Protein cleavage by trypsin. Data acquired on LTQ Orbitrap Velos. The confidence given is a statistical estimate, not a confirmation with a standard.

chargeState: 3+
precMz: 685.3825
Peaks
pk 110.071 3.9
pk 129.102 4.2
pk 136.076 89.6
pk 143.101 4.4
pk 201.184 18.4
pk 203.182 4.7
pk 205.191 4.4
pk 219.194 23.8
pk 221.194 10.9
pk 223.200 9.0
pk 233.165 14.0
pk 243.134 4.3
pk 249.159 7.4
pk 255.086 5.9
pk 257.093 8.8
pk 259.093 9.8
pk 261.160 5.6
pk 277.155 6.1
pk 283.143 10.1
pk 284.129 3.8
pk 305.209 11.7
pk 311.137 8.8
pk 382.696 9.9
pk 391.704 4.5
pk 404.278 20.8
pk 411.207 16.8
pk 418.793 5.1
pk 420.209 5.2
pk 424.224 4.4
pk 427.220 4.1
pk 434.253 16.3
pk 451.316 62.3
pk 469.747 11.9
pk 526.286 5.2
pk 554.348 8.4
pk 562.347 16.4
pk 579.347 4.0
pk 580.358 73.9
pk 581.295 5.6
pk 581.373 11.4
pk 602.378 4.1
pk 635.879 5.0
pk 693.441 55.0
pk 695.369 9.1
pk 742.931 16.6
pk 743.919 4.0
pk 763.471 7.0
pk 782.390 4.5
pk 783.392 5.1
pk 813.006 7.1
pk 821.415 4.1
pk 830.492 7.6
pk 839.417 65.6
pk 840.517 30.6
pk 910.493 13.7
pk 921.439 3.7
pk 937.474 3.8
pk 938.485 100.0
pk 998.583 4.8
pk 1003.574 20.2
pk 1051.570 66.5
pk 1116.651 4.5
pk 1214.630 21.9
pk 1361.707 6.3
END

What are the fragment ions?
- 451.316: y1 +K(itraq8)
- 580.358: y2 +E
- 693.441: y3 +I
- 840.517: y4 +F
- 1003.574: y5 +Y
- 1116.651: y6 +L
- 434.253: b1 +(itraq8)-E
- 695.369: b3 +FN
- 782.390: b4 +S
- 839.417: b5 +G
- 938.485: b6 +V
- 1051.570: b7 +L
- 1214.630: b8 +Y
- 1361.707: b9 +F
- 562.347: y2-H2O
- 910.493: a6
- 233.165: int FI-CO
- 243.134: int IE
- 249.159: int LY-CO
- 261.160: int FI
- 277.155: int LY
- 283.143: int YF-CO
- 311.137: int YF
- 424.224: int LYF
- 136.076: Y immonium
- 305.209: tag ion

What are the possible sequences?
(itraq8)-EFNSGVLYFIEK(itraq8)
Assignment confidence: 0.99

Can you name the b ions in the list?
b1, b3, b4, b5, b6, b7, b8 and b9.

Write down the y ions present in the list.
y1, y2, y3, y4, y5 and y6.

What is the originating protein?
Uncharacterized protein (PTTT1_LOCUS7780, A0A8J9SX14), residues 166 to 177.